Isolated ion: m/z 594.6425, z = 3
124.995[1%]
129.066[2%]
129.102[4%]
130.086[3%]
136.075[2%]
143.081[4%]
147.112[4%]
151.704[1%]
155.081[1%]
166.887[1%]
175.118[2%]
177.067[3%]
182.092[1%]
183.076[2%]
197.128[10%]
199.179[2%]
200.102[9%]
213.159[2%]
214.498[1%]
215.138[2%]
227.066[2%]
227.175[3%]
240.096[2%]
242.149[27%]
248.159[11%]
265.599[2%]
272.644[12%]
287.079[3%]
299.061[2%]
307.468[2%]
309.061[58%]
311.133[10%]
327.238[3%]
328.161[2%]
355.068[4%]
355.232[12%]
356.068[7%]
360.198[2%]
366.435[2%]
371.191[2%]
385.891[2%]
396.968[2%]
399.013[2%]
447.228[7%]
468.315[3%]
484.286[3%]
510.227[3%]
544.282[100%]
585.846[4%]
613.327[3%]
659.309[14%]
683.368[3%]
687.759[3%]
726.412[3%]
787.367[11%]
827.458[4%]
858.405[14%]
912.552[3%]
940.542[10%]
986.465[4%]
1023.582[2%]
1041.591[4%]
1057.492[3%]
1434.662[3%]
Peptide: AAVLIEQAQAQDPSNAR (confident, 99%)
PTMs: none; Formula: C74H124N24O27; Calculated monoisotopic mass: 1780.9068 Da; Error: -0.6 ppm; Backbone bonds with an ion: 13 of 16; Source protein: Thioredoxin (THSYN_08495, A0A2K8U5X0); Position in protein: 135-151; Protein's organism: Candidatus Thiodictyon; Observed mass: 1780.906 Da
Identified fragments:
143.081	b2
175.118	y1
199.179	internal LI-CO
200.102	internal QA
213.159	internal VL
227.175	internal LI
242.149	b3
272.644	y5^2+
327.238	a4
328.161	internal QAQ
355.232	b4
360.198	y3
371.191	internal IEQ
447.228	y4
468.315	b5
544.282	y5
659.309	y6
787.367	y7
858.405	y8
986.465	y9
1057.492	y10

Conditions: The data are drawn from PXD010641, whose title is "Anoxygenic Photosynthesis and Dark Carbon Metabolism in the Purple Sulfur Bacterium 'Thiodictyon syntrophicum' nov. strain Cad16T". Sampled organism(s): Candidatus Thiodictyon syntrophicum str. Cad16. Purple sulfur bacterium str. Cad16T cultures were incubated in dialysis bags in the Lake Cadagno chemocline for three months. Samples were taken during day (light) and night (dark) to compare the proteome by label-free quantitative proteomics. Conditions of this sample: strain: Cad16T; genome: GCA_002813775.1; material: cells from in situ dialysis bag culture; medium: autotrophic Pfennig's medium II; setting: Lake Cadagno chemocline, in situ. Peptides were generated by digestion with trypsin. Instrument = Q Exactive; fragmentation = HCD.